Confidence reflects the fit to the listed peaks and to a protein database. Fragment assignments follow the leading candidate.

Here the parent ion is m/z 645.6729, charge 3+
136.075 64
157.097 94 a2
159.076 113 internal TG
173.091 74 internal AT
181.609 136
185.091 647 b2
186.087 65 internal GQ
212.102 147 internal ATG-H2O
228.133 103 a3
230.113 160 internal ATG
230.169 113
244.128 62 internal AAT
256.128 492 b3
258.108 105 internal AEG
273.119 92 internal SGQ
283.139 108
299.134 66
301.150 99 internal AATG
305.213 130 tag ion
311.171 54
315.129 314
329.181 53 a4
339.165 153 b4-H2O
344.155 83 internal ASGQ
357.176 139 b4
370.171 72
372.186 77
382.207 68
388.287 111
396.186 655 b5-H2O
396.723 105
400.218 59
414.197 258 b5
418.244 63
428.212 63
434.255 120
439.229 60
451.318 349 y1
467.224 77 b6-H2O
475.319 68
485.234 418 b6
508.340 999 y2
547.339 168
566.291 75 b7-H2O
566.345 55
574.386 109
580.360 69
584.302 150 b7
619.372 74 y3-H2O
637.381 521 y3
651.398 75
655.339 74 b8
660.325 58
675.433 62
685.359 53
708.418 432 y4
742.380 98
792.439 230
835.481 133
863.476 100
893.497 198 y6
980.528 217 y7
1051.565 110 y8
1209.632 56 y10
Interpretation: [Acetyl]-AAATGAVAASAASGQAEGK[TMTpro] [confident, 99%]
Modifications: acetylation on the N-terminus and a TMTpro tag on K19; Calculated monoisotopic mass: 1934.0030 Da; Error: -3.2 ppm; Matched intensity: 72%; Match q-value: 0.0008; Species: Homo sapiens; Order taken from the database: A1-A2, S10-A11, G14-Q15

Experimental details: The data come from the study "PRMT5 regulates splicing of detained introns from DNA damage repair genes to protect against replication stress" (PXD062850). The origin of the sample is Homo sapiens. The sample: material: Merkel cell carcinoma cells. The peptides come from proteins digested with trypsin. For these measurements the instrument was Orbitrap Eclipse and fragmentation was done by HCD.